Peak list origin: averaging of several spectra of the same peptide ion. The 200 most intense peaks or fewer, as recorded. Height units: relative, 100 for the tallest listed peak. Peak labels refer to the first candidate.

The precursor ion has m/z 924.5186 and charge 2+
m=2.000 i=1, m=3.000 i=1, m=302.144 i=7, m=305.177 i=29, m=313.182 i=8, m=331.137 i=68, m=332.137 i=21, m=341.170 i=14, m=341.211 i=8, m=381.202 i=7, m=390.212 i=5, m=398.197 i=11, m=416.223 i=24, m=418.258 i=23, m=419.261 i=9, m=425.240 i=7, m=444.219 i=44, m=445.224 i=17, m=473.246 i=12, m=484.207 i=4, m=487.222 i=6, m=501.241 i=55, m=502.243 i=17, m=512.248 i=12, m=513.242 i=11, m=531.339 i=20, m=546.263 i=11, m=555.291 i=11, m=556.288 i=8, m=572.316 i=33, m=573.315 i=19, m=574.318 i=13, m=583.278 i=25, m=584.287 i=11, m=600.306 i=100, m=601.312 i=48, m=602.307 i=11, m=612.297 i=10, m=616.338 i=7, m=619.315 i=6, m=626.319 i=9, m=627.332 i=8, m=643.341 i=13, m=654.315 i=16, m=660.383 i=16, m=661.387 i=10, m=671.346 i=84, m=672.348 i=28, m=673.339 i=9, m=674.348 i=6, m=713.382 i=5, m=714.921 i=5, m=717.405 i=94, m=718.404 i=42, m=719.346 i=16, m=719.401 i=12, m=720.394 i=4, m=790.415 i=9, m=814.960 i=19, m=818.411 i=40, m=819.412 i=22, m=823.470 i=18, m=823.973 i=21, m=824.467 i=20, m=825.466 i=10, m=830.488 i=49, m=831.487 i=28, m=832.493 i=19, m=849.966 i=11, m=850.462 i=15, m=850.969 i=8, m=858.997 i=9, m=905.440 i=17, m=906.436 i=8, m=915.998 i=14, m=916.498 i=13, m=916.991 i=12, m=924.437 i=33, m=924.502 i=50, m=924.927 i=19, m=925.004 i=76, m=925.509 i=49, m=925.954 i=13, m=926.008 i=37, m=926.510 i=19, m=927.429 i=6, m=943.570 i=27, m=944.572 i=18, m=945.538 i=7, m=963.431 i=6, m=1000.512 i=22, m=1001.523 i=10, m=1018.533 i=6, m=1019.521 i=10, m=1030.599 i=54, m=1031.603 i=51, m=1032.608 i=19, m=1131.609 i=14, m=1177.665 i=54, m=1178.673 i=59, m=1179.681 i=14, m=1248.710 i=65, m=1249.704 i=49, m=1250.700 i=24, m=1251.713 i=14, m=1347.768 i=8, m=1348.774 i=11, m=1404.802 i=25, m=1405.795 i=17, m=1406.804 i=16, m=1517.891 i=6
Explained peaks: 305.177 y3; 418.258 y4; 531.339 y5; 660.383 y6; 717.405 y7; 830.488 y8; 943.570 y9; 1030.599 y10; 1177.665 y11; 1248.710 y12; 1347.768 y13; 1404.802 y14; 1517.891 y15; 823.470 y16++; 858.997 y17++; 331.137 b3; 444.219 b4; 501.241 b5; 600.306 b6; 671.346 b7; 818.411 b8; 905.440 b9; 1018.533 b10; 1131.609 b11; 616.338 y12-NH3++; 814.960 y16-NH3++; 850.462 y17-NH3++; 484.207 b5-NH3; 583.278 b6-NH3; 654.315 b7-NH3; 1000.512 b10-H2O; 416.223 a4; 473.246 a5; 572.316 a6; 643.341 a7; 790.415 a8; 915.998 prec-NH3++; 924.502 prec++; 313.182 internal AQL; 341.211 internal LGVA; 332.137 b3 iso1; 419.261 y4 iso1; 445.224 b4 iso1; 502.243 b5 iso1; 573.315 a6 iso1; 574.318 a6 iso2; 584.287 b6-NH3 iso1; 601.312 b6 iso1; 602.307 b6 iso2; 661.387 y6 iso1; 672.348 b7 iso1; 718.404 y7 iso1; 719.401 y7 iso2; 720.394 y7 iso3; 819.412 b8 iso1; 823.973 y16++ iso1; 824.467 y16++ iso2; 831.487 y8 iso1; 832.493 y8 iso2; 850.969 y17-NH3++ iso1; 906.436 b9 iso1; 916.498 prec-NH3++ iso1; 916.991 prec-NH3++ iso2; 925.004 prec++ iso1; 925.509 prec++ iso2; 926.008 prec++ iso3; 944.572 y9 iso1; 1001.523 b10-H2O iso1; 1031.603 y10 iso1; 1032.608 y10 iso2; 1178.673 y11 iso1; 1179.681 y11 iso2; 1249.704 y12 iso1; 1250.700 y12 iso2; 1251.713 y12 iso3; 1348.774 y13 iso1; 1405.795 y14 iso1; 1406.804 y14 iso2
Top hit: MAQLGVAFSIIGEIITGK
Estimated probability: 99%
PTMs: none | Calculated mass: 1847.0227 Da | Intensity explained: 87% | Bonds covered: 15 of 17 | Residues the ladder does not order: T16-K18

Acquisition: organism=Zea mays. The fragmentation method was CID.